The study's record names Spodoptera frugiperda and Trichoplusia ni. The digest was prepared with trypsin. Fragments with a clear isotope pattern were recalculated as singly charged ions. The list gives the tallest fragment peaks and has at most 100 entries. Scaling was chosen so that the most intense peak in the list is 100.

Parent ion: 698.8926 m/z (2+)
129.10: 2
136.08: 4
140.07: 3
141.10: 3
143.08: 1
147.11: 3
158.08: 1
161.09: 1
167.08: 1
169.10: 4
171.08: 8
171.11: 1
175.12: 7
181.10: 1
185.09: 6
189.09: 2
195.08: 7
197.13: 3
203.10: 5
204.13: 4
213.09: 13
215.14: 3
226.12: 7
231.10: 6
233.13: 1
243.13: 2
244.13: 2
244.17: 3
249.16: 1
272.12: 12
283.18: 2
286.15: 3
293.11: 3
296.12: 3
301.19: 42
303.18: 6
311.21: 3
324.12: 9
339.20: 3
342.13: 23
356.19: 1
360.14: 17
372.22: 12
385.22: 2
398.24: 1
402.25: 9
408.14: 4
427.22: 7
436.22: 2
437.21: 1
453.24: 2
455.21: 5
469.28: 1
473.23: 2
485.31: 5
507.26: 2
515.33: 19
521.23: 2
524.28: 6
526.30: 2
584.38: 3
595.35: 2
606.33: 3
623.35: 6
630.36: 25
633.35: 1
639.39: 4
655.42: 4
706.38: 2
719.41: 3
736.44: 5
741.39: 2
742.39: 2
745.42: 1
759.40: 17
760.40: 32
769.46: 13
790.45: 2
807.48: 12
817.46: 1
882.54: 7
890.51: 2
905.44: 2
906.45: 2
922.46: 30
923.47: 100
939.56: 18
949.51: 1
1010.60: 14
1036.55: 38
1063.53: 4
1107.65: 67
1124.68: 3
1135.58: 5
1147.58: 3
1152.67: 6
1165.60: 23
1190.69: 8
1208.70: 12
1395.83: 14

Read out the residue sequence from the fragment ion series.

Precursor m/z = 698.8926, charge = 2+, neutral mass = 1395.771 Da.

y ions read from the C-terminal end; the starting point is water plus a proton (19.018):
y1 147.11: +128.09 = K
y2 204.13: +57.02 = G
y3 301.19: +97.06 = P
y4 372.22: +71.03 = A
y5 485.31: +113.09 = L/I
y6 584.38: +99.07 = V
y7 655.42: +71.04 = A
y8 769.46: +114.04 = N
y9 882.54: +113.08 = L/I
y10 939.56: +57.02 = G
y11 1010.60: +71.04 = A
y12 1107.65: +97.05 = P
y13 1208.70: +101.05 = T
Delta (MH+ - last y): 188.08 = a gap that may be G + M, or S + T (this step gives no order)

What the steps support is <gap 188.08>TPAGLNAVLAPGK; they leave the rest open. L is written for L/I.

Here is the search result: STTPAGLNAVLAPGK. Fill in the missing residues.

ST accounts for the 188.08 gap (calc. 188.080).
Its calculated mass is 1395.772 Da, and the precursor gives 1395.771.

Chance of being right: 99%
Peak labels:
y12	1107.65
y3	301.19
y10	939.56
y11	1010.60
y8	769.46
y4	372.22
y13	1208.70
b3-H2O	272.12
y13-H2O	1190.69
b2-H2O	171.08
internal PAG	226.12
y9	882.54
internal PAGLNA	524.28
y5	485.31
y7	655.42
y2	204.13
y6	584.38
internal PAGL	339.20
y1	147.11
internal PAGLN	453.24
b2	189.09
y3-H2O	283.18
y1-H2O	129.10
a2	161.09
internal LNAV	398.24
internal AGLN	356.19